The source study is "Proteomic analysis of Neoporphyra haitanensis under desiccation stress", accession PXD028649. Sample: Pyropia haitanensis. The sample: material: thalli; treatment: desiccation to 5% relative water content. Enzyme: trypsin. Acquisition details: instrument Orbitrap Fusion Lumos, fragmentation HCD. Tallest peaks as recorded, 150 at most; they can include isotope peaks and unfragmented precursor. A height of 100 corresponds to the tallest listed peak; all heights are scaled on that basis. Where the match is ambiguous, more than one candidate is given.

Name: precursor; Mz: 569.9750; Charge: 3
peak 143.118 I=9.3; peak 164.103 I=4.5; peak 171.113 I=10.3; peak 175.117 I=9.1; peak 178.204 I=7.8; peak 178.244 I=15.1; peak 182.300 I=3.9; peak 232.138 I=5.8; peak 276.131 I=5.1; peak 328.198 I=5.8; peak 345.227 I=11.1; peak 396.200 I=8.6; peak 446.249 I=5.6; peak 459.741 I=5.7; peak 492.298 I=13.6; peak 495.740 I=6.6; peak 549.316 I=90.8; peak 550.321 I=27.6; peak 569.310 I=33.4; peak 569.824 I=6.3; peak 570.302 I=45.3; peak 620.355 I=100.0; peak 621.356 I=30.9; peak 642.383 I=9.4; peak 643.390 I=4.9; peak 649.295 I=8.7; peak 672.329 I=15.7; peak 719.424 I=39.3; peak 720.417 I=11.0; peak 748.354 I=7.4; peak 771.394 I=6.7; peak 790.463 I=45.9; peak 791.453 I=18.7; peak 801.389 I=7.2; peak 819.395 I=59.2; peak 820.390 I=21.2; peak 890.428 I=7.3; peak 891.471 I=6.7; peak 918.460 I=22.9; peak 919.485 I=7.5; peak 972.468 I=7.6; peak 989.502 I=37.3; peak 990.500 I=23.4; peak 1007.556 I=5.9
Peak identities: 175.117 is y1 +R | 232.138 is y2 +G | 345.227 is y3 +L | 492.298 is y4 +F | 549.316 is y5 +G | 620.355 is y6 +A | 719.424 is y7 +V | 790.463 is y8 +A | 171.113 is b2 +GL | 672.329 is b6 | 819.395 is b7 +F | 918.460 is b8 +V | 459.741 is b8++ | 989.502 is b9 +A | 328.198 is y3-NH3 | 801.389 is b7-H2O | 972.468 is b9-NH3 | 143.118 is a2 | 550.321 is y5 13C | 621.356 is y6 13C | 990.500 is b9 13C
Possible peptides:
- GLKEEDFVAVAGFLGR: near certain, 99%
Modified residues: none; Elemental formula: C78H122N20O23; Monoisotopic mass: 1706.8992 Da; Precursor error: +2.3 ppm; Protein match: glycine hydroxymethyltransferase (A0A344TB00)